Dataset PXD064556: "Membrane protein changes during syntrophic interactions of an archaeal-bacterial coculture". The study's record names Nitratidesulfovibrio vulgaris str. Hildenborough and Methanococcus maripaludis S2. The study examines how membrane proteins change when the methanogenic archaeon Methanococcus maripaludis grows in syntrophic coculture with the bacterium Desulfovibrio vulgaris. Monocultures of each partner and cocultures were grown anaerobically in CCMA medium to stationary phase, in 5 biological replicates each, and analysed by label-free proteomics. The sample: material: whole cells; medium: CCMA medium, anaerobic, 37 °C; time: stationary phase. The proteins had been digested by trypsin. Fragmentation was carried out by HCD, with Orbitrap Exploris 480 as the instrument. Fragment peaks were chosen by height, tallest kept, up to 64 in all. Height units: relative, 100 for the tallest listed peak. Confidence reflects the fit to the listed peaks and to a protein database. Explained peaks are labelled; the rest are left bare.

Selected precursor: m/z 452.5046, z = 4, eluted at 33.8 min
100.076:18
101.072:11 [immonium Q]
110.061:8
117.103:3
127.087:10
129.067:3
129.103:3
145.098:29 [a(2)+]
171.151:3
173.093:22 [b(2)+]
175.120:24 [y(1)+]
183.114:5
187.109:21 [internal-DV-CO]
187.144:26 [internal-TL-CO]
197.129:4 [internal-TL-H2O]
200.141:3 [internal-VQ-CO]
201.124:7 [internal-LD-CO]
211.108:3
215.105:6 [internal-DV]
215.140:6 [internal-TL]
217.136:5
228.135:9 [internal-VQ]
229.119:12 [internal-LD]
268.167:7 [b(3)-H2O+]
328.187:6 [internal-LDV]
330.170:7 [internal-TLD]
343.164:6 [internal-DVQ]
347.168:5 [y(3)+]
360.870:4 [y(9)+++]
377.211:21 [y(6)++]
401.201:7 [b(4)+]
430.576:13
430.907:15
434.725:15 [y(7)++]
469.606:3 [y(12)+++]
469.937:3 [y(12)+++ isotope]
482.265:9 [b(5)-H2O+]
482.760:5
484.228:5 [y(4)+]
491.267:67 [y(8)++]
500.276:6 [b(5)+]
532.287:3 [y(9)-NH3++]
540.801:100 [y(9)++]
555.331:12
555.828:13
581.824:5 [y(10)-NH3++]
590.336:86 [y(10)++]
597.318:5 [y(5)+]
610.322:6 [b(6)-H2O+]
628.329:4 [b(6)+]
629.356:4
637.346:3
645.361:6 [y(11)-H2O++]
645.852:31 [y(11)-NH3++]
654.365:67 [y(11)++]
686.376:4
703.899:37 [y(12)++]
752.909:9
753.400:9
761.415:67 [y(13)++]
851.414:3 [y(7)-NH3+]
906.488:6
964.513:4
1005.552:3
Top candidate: ATLDVQVVLDRLHGDR - firm
PTMs: none | Calculated mass: 1805.9748 Da | Mass error: +8.0 ppm | Explained intensity: 83% | Bond coverage: 13 of 15 | From protein: Hpt domain protein (DVU_1420, Q72C64) | Stretches of unproven order: A1-T2, G14-D15